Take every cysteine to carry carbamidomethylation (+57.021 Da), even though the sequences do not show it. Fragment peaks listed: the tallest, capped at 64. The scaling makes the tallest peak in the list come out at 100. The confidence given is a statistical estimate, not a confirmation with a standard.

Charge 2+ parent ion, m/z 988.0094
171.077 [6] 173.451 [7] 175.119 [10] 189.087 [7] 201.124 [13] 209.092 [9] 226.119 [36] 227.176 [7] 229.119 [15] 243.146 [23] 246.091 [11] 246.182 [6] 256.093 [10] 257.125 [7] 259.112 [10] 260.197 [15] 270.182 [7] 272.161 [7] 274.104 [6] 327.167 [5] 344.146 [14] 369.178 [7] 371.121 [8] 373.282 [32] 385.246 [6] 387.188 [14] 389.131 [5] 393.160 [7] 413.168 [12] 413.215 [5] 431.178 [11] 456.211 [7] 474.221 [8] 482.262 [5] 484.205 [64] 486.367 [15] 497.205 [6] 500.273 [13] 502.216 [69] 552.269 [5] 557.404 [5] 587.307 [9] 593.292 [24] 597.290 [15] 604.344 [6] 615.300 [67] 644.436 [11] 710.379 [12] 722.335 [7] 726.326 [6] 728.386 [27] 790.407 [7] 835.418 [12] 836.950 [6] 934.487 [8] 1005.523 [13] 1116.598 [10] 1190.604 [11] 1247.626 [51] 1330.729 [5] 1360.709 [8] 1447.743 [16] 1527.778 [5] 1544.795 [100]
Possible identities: {"STNKPSIGGQAVIEGVMMR": "99%"}
Mods: none; Formula: C82H143N25O27S2; Intensity explained: 35%; Bond coverage: 13 of 18; Measured neutral mass: 1974.004 Da; Residues whose order the peaks leave open: S1-T2, G9-Q10, G15-M18
Matched peaks: 175.12 y(1); 593.29 y(5); 722.34 y(6); 835.42 y(7); 934.49 y(8); 1005.52 y(9); 1190.60 y(11); 1247.63 y(12); 1360.71 y(13); 1447.74 y(14); 1544.80 y(15); 836.95 y(16)++; 189.09 b(2); 1527.78 y(15)-NH3; 171.08 b(2)-H2O; 413.22 b(4)-H2O; 710.38 b(7)-H2O; 201.12 internal SI; 243.15 internal NK; 257.13 internal GQA

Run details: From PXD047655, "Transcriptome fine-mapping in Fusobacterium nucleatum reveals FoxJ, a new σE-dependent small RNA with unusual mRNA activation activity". Organism: Fusobacterium nucleatum subsp. nucleatum ATCC 23726. Experimental condition: strain: ATCC 23726; material: cells; genome: NZ_CP028109.1. Enzymatic digestion was performed using trypsin. Spectra were recorded on Orbitrap Fusion using HCD fragmentation.